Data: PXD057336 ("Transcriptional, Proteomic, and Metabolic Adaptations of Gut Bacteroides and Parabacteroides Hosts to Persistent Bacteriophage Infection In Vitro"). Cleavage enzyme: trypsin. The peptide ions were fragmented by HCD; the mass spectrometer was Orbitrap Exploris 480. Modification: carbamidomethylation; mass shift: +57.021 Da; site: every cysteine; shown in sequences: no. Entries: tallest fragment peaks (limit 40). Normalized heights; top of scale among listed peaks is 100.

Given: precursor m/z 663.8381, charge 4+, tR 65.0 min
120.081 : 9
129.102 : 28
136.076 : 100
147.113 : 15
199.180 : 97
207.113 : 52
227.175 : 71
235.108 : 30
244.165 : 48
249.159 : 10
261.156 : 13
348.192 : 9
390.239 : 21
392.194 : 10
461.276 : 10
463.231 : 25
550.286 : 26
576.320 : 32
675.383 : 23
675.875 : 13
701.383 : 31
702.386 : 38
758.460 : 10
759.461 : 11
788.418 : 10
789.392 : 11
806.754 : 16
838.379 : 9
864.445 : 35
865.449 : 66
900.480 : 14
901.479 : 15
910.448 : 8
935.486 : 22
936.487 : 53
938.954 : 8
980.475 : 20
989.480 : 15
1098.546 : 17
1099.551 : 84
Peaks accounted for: y1 +K 147.113; y2 +N 261.156; y3 +M 392.194; y4 +A 463.231; y5 +I 576.320; y6 +V 675.383; y22^3 806.754; b2 +AY 235.108; b16^2 910.448; b17^2 +G 938.954; b18^2 +T 989.480; y1-H2O 129.102; y17-H2O^2 935.486; b18-H2O^2 980.475; a2 207.113; Y immonium 136.076
Leading candidate: AYDSTLNKVNDREVVDGTVIAMNK, 90%
Mods: none | Elemental formula: C112H186N32O40S | Theoretical neutral mass: 2651.3225 Da | Share of listed intensity explained: 37% | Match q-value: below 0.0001 | Observed mass: 2651.323 Da | Residues whose order the peaks leave open: A1-Y2, D3-D16
Probably co-isolated: LLYAYGEATVPK (2+, m/z 662.86): b2 227.175; y2 244.165; b3 390.239; b4 461.276; y7 701.383; y8 864.445; y10 1098.546